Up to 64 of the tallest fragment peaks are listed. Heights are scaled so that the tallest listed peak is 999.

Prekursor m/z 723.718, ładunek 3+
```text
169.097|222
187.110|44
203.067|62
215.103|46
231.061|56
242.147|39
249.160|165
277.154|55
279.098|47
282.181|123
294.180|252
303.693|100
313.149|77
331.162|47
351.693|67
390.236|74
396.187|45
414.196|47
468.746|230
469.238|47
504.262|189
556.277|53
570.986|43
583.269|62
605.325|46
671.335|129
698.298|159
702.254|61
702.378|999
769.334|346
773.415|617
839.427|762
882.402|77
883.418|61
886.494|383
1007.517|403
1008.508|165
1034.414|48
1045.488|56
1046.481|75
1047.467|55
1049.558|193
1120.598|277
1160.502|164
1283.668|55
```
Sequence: AGIEKGDPAPALYLAPSQTAAK, 0.90
Molecular formula: C97H157N25O31
Calculated monoisotopic mass: 2168.1477 Da
Backbone bonds with an ion: 11 of 21
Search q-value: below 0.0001
Protein: Bifunctional ligase/repressor BirA (birA, A0AAX1K3C0)
Order not fixed by the main ion series: A1-I3, E4-D7, P8-A9, S17-Q18, T19-K22
Assigned peaks:
169.097 → internal-PA
187.110 → y4-NH3++
242.147 → b3
249.160 → internal-LY-CO
277.154 → internal-LY
282.181 → internal-PAL
313.149 → internal-PSQ
351.693 → y7++
390.236 → y4
414.196 → internal-PSQT
468.746 → b10++
504.262 → b11++
605.325 → y6
671.335 → b7
702.378 → y7
773.415 → y8
839.427 → b9
886.494 → y9
1007.517 → b11
1049.558 → y10
1120.598 → b12
1283.668 → b13

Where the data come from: The sample material stems from Streptococcus mutans serotype C. Experimental condition: material: cytoplasmic membrane; medium: Terleckyj defined medium; genotype: sfp deletion. The protease here was trypsin. MS used: Q Exactive HF.